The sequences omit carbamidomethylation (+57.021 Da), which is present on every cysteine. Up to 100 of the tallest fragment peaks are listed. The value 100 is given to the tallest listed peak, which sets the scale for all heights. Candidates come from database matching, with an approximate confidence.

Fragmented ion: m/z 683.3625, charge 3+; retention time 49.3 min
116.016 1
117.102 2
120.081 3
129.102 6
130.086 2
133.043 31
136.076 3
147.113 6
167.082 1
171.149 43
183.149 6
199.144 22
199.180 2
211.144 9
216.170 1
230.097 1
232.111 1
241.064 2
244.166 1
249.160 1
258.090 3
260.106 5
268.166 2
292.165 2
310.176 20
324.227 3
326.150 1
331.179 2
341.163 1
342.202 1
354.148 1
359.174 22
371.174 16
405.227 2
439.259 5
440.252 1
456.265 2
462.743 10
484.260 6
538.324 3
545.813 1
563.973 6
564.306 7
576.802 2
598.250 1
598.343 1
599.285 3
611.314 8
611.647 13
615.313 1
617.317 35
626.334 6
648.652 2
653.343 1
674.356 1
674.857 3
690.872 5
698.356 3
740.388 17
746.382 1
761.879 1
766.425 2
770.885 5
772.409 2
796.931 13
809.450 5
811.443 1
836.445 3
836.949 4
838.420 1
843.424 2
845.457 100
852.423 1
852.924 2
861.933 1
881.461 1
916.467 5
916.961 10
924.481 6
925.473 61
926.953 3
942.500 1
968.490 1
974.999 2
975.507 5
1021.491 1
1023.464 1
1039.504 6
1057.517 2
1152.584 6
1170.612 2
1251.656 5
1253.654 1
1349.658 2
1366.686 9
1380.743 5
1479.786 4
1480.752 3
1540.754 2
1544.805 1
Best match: VVCPLIDVIDDRTLEYK (prob. 99%)
Modifications: only the fixed ones
Theoretical neutral mass: 2047.0660 Da
Precursor error: -0.2 ppm
Bonds covered: 13 of 16
Precursor neutral mass: 2047.066 Da
Order not fixed by the main ion series: R12-E15
Explained peaks: {"845.46": "y14++", "925.47": "y15++", "171.15": "a2", "617.32": "y15+++", "133.04": "imm C(cam)", "199.14": "b2", "359.17": "b3", "310.18": "y2", "740.39": "y12++", "371.17": "CPL internal", "796.93": "y13++", "462.74": "y7++", "916.96": "y15-NH3++", "1366.69": "y11", "211.14": "PL internal", "564.31": "y14+++ 13C", "924.48": "y7", "484.26": "CPLI internal", "1039.50": "y8", "129.10": "y1-H2O", "183.15": "PL-CO internal", "563.97": "y14+++", "626.33": "y10++", "1152.58": "y9", "147.11": "y1", "260.11": "VC internal", "1251.66": "y10", "975.51": "y16++ 13C", "809.45": "y6", "916.47": "y15-H2O++", "836.95": "y14-NH3++", "258.09": "CP internal", "324.23": "PLI internal", "538.32": "PLIDV internal", "836.45": "y14-H2O++", "136.08": "imm Y", "975.00": "y16++", "331.18": "a3", "130.09": "y1-NH3", "576.80": "y9++", "405.23": "y6++", "1349.66": "y11-NH3", "292.17": "y2-H2O", "232.11": "VC-CO internal", "230.10": "CP-CO internal", "341.16": "b3-H2O", "1021.49": "y8-H2O", "342.20": "LID internal"}

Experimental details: Sample conditions: run type: standard. The fragments were produced by HCD. No biological sample was used; the peptides were synthesised.